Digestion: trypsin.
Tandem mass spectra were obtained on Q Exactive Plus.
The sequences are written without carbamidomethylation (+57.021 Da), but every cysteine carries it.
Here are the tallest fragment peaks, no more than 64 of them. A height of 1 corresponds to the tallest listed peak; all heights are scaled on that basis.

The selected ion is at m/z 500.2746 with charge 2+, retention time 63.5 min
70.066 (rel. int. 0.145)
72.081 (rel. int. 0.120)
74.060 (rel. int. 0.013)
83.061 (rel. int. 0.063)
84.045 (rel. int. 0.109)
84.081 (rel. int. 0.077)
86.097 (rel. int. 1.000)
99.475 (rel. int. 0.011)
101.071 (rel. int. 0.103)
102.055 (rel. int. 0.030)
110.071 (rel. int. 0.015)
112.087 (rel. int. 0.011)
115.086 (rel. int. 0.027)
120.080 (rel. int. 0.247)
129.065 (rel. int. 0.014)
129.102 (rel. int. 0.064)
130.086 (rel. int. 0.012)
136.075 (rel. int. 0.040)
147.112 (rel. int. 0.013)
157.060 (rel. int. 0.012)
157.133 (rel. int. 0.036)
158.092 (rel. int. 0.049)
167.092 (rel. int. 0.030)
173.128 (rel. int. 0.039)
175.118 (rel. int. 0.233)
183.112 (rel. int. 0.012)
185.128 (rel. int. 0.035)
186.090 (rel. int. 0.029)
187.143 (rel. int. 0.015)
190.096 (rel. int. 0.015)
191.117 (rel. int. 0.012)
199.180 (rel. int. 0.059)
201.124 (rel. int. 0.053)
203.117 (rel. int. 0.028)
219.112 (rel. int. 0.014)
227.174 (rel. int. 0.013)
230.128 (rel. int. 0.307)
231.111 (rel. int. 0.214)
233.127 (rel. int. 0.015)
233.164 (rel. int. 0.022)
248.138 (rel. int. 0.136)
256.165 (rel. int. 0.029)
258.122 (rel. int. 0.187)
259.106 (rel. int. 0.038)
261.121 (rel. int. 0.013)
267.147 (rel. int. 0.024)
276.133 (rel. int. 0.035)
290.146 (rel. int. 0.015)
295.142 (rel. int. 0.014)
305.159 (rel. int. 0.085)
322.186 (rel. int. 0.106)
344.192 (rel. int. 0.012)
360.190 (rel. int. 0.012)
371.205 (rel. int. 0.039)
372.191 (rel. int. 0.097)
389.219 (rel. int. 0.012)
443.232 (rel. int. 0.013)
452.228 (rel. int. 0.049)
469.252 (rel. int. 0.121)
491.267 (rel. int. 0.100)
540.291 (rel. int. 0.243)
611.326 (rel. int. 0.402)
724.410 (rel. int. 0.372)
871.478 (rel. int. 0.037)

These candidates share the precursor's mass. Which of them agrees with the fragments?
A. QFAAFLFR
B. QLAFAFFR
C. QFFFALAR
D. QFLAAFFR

QFLAAFFR, choice D.

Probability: 99%
Matched peaks: 175.118 -> y1 +R, 322.186 -> y2 +F, 469.252 -> y3 +F, 540.291 -> y4 +A, 611.326 -> y5 +A, 724.410 -> y6 +L, 871.478 -> y7 +F, 276.133 -> b2 +QF, 389.219 -> b3 +L, 158.092 -> y1-NH3, 305.159 -> y2-NH3, 452.228 -> y3-NH3, 258.122 -> b2-H2O, 259.106 -> b2-NH3, 371.205 -> b3-H2O, 372.191 -> b3-NH3, 101.071 -> a1, 248.138 -> a2, 491.267 -> p-H2O++, 157.133 -> int(LA-CO), 185.128 -> int(LA), 191.117 -> int(AF-CO), 219.112 -> int(AF), 256.165 -> int(LAA), 267.147 -> int(FF-CO), 290.146 -> int(AAF), 295.142 -> int(FF), 84.045 -> imm(Q-NH3), 86.097 -> imm(L/I), 112.087 -> imm(R-NH3), 120.080 -> imm(F)